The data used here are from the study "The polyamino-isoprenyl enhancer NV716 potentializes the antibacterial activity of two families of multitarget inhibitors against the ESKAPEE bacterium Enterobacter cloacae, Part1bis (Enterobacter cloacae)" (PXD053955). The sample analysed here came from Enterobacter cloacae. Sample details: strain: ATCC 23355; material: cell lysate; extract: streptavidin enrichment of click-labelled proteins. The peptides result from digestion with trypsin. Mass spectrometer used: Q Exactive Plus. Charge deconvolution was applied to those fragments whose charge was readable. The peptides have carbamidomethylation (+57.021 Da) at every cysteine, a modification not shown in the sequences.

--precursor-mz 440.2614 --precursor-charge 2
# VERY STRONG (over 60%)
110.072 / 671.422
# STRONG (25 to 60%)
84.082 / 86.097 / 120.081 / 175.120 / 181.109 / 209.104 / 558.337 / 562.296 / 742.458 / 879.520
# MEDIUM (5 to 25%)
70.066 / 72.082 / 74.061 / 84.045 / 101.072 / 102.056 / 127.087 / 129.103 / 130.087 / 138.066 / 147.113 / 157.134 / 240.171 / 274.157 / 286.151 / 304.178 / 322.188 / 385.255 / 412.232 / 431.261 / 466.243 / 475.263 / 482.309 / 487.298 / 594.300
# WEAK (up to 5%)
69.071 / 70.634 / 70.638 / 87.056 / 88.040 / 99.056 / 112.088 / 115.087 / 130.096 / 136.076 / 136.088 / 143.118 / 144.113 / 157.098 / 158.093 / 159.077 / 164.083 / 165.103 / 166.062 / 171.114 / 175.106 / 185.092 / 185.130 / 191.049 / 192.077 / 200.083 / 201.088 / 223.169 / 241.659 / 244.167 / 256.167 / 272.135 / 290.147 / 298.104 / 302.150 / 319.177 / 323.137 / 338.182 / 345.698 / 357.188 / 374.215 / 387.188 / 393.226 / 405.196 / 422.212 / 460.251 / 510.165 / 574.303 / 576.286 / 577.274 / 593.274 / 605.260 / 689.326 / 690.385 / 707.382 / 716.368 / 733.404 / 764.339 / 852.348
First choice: HALALAQR
Confidence in the match: 99%
Monoisotopic mass: 878.5086 Da
Mass error: -0.4 ppm
Intensity explained: 57%
Cleavages seen: 6 of 7
Source protein: tRNA-specific adenosine deaminase (tadA, A0A7H8UFE2)
Residues: 14-21
Taxon: Enterobacter cloacae
Measured neutral mass: 878.508 Da
Fragment ions: 110.07 -> imm. H | 671.42 -> y6 | 209.10 -> b2 | 742.46 -> y7 | 86.10 -> imm. L/I | 181.11 -> a2 | 879.52 -> parent | 175.12 -> y1 | 558.34 -> y5 | 304.18 -> b3-H2O | 157.13 -> int. AL-CO | 84.05 -> imm. Q-NH3 | 431.26 -> parent-H2O++ | 101.07 -> imm. Q | 286.15 -> y2-NH3 | 487.30 -> y4 | 322.19 -> b3 | 158.09 -> y1-NH3 | 185.13 -> int. AL | 374.22 -> y3 | 112.09 -> imm. R-NH3 | 357.19 -> y3-NH3 | 393.23 -> b4 | 256.17 -> int. ALA